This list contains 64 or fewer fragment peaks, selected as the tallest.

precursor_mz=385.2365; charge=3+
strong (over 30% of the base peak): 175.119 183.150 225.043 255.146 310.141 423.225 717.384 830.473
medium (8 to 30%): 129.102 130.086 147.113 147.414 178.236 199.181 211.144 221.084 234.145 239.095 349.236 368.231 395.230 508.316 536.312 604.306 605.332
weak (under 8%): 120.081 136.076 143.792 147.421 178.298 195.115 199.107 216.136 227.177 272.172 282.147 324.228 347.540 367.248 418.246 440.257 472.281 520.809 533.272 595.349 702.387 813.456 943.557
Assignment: IPILLADRDK [99%]
Modifications: none | Formula: C52H92N14O15 | Calculated mass: 1152.6867 Da | Error: +0.9 ppm | Bonds covered: 8 of 9 | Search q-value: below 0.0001 | Protein match: Protein mini spindles isoform X1 (LOC113499822, A0A7E5W6N2) | Location: 169-178 | Species: Trichoplusia ni
Matched peaks: 129.102 y1-H2O, 130.086 y1-NH3, 147.113 y1, 183.150 a2, 211.144 b2, 324.228 b3, 347.540 y9^3+, 418.246 y3, 472.281 y8^2+, 520.809 y9^2+, 533.272 y4, 604.306 y5, 717.384 y6, 830.473 y7, 943.557 y8

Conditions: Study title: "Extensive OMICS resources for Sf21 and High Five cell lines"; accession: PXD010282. The study covers Spodoptera frugiperda and Trichoplusia ni. Sample details: strain: High Five; material: cells; extract: tryptic peptides, high pH reversed-phase prefractionated; method: MaxQuant Andromeda peak list, HCD FTMS. Proteins were proteolysed with trypsin. Multiply charged fragments may be listed at their singly charged m/z, since the data were charge-deconvoluted.